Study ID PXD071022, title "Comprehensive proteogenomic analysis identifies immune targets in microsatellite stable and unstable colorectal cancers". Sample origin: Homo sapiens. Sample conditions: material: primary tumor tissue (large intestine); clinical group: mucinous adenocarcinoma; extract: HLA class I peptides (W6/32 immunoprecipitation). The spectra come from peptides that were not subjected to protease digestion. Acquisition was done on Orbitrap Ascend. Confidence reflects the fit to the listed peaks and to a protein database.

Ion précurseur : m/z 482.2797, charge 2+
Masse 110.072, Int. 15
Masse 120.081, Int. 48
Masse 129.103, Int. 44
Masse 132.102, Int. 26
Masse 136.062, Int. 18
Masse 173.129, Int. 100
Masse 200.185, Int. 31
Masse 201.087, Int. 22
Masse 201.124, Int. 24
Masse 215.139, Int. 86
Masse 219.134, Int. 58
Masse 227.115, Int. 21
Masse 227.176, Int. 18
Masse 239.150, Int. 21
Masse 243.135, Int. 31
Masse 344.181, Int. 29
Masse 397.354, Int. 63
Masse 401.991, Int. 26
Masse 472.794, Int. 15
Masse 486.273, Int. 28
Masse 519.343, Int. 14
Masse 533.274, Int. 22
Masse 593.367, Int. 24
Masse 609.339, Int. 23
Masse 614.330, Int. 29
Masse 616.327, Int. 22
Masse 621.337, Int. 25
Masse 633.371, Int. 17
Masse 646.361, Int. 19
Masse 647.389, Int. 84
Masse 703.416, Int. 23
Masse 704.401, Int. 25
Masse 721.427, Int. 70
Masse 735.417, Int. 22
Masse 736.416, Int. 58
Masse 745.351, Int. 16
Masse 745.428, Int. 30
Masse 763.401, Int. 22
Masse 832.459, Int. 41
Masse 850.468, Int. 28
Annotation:
| m/z | ion |
|---|---|
| 132.102 | y1+ +I |
| 219.134 | y2+ +S |
| 593.367 | y5+ +KFV |
| 721.427 | y6+ +Q |
| 850.468 | y7+ +E |
| 243.135 | b2+ +IE |
| 646.361 | b5+ +QKF |
| 745.428 | b6+ +V |
| 832.459 | b7+ +S |
| 201.124 | y2-H2O+ |
| 703.416 | y6-H2O+ |
| 704.401 | y6-NH3+ |
| 215.139 | a2+ |
| 533.274 | int EQKF |
| 120.081 | imm F |
Candidate peptides: {"IEQKFVSI": "confident"}
Molecular formula: C45H74N10O13; Explained intensity: 42%; Backbone bonds with an ion: 6 of 7; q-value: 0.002; Organism: Homo sapiens; Order taken from the database: K4-F5